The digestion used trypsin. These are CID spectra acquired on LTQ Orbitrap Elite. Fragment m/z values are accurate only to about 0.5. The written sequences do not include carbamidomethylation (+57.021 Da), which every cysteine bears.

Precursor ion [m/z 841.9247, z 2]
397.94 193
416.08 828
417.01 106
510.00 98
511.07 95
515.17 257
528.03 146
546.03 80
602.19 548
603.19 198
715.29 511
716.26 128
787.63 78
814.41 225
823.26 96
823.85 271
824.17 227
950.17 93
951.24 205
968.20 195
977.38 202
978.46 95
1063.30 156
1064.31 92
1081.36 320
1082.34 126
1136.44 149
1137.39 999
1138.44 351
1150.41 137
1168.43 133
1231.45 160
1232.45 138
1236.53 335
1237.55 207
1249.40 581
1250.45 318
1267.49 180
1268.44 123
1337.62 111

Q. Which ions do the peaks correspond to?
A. 416.08 y4+, 515.17 y5+ +V, 602.19 y6+ +S, 715.29 y7+ +L, 814.41 y8+ +V, 977.38 y9+ +Y, 1137.39 y10+ +C, 1236.53 y11+ +V, 1337.62 y12+ +T, 546.03 b6+, 968.20 b9+ +CYV, 1081.36 b10+ +L, 1168.43 b11+ +S, 1267.49 b12+ +V, 528.03 b6-H2O+, 950.17 b9-H2O+, 951.24 b9-NH3+, 1063.30 b10-H2O+, 1150.41 b11-H2O+, 1249.40 b12-H2O+, 417.01 y4+ isotope, 603.19 y6+ isotope, 716.26 y7+ isotope, 978.46 y9+ isotope, 1082.34 b10+ isotope, 1138.44 y10+ isotope, 1237.55 y11+ isotope, 1250.45 b12-H2O+ isotope, 1268.44 b12+ isotope

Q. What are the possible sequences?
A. SGNSTVCYVLSVPTAK
Posterior probability: 0.99
Other candidates: nothing close

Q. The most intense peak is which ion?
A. Ion: y10+. m/z: 1137.39. Corresponds to the last 10 residues (CYVLSVPTAK), charge 1+.

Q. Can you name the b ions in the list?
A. b6, b9, b10, b11 and b12.